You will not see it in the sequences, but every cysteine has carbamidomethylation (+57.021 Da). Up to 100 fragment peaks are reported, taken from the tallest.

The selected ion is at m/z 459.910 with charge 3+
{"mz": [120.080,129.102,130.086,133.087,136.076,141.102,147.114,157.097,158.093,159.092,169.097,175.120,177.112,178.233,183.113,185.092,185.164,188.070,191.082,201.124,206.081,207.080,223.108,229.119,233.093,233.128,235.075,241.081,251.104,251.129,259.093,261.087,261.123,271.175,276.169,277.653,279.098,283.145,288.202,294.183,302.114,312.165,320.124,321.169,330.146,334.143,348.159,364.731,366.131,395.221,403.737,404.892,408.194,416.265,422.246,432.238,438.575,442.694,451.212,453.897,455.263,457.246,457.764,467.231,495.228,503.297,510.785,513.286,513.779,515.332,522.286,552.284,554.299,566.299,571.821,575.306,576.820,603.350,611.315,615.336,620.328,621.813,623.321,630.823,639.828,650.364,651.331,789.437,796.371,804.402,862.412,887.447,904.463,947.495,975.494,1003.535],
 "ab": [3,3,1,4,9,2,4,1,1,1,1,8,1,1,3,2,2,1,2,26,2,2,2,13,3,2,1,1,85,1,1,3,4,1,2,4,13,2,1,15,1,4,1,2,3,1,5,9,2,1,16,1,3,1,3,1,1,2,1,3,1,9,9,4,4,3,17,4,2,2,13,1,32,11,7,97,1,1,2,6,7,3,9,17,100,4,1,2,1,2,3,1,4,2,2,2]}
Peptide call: VEEVDRFSQLR
Certainty: confident
Modifications: none
Chemical formula: C59H96N18O20
Share of listed intensity explained: 49%
Observed mass: 1376.708 Da
Stretches of unproven order: V4-D5
Explained peaks: y1+ at 175.120, y2+ at 288.202, y3+ at 416.265, y4+ at 503.297, y5+ at 650.364, y6++ at 403.737, y8++ at 510.785, y9++ at 575.306, y10++ at 639.828, b2+ at 229.119, y1-NH3+ at 158.093, y2-NH3+ at 271.175, y6-NH3+ at 789.437, y6-NH3++ at 395.221, y7-NH3+ at 904.463, y8-NH3+ at 1003.535, y9-H2O++ at 566.299, y10-H2O++ at 630.823, a2+ at 201.124, internal-EE-H2O at 241.081, internal-EE at 259.093, imm(F) at 120.080

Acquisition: Digestion was done with trypsin. How were the spectra acquired? On Orbitrap Fusion Lumos, using HCD.